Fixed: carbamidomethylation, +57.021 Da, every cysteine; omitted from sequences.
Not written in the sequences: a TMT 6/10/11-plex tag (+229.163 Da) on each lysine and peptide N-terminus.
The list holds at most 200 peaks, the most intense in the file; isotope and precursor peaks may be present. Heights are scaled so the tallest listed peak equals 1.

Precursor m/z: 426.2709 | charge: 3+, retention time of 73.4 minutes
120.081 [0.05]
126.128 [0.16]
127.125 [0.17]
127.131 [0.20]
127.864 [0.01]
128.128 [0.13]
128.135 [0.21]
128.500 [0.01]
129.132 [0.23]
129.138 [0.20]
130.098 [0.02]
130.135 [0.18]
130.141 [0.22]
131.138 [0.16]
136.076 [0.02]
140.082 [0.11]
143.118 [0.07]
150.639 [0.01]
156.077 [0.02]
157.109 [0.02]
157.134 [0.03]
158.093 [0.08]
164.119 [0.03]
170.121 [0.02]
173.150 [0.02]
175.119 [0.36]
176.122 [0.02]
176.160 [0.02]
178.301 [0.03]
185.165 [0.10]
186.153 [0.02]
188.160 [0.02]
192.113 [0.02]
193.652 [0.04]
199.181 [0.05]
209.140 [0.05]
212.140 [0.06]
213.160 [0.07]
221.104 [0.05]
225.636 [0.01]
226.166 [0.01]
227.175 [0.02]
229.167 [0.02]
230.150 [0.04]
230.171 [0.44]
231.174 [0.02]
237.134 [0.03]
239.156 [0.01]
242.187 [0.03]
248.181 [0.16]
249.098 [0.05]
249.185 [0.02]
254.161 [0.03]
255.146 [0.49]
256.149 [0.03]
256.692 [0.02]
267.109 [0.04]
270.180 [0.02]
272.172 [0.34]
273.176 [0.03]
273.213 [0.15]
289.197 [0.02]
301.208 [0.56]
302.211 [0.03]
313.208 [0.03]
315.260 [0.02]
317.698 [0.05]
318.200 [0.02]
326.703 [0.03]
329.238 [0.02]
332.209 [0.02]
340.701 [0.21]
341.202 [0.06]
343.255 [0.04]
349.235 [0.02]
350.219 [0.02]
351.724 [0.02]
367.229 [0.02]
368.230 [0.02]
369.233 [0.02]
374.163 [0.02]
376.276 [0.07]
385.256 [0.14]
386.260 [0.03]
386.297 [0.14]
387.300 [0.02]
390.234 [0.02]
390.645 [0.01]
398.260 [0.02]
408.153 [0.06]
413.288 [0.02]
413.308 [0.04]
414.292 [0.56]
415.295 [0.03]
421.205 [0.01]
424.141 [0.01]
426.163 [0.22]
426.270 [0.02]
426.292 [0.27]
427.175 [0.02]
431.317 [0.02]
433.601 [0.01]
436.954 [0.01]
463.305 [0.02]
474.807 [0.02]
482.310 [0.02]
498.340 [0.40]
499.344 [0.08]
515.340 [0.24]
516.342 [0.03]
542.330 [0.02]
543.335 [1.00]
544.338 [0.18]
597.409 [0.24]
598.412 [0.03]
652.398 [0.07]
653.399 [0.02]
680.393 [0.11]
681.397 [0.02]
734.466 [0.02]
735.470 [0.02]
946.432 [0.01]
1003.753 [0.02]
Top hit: AIEHVIIPR
Reliability: near certain
Modifications: only the fixed ones
Molecular formula: C56[13C]4H102N15[15N]O14
Calculated monoisotopic mass: 1275.7866 Da
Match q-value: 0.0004
Species: Mus musculus
Neutral mass: 1275.791 Da
Order not shown by the fragments: none
Labelled peaks:
mz,ion
543.335,b3
301.208,b1
414.292,b2
255.146,y2-NH3
230.171,intact tag
498.340,y4
175.119,y1
272.172,y2
515.340,a3
597.409,y5
129.132,tag reporter
130.141,tag reporter
128.135,tag reporter
340.701,b4(2+)
127.131,tag reporter
129.138,tag reporter
130.135,tag reporter
544.338,b3+i
127.125,tag reporter
131.138,tag reporter
126.128,tag reporter
273.213,a1
386.297,a2
385.256,y3
128.128,tag reporter
680.393,b4
185.165,int(VI-CO)
158.093,y1-NH3
499.344,y4+i
213.160,int(VI)
652.398,a4
341.202,b4(2+)+i
209.140,int(HV-CO)
199.181,int(II-CO)
249.098,int(EH-H2O)
267.109,int(EH)
598.412,y5+i
302.211,b1+i
254.161,y2-H2O
516.342,a3+i
386.260,y3+i
415.295,b2+i
256.149,y2-NH3+i
237.134,int(HV)
273.176,y2+i
734.466,y6
368.230,y3-NH3
681.397,b4+i
653.399,a4+i
463.305,int(HVII)
387.300,a2+i
157.109,y1-H2O
735.470,y6+i
426.270,precursor(3+)
231.174,intact tag+i
390.234,b5(2+)
350.219,int(HVI)
176.122,y1+i
227.175,int(II)

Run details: The material is from Mus musculus. Recorded for this sample: material: spinal cord, Triton X-100 insoluble fraction; extract: 0.5% Triton X-100 insoluble fraction. Protease for the digest: trypsin. Analysis was carried out on Orbitrap Fusion Lumos.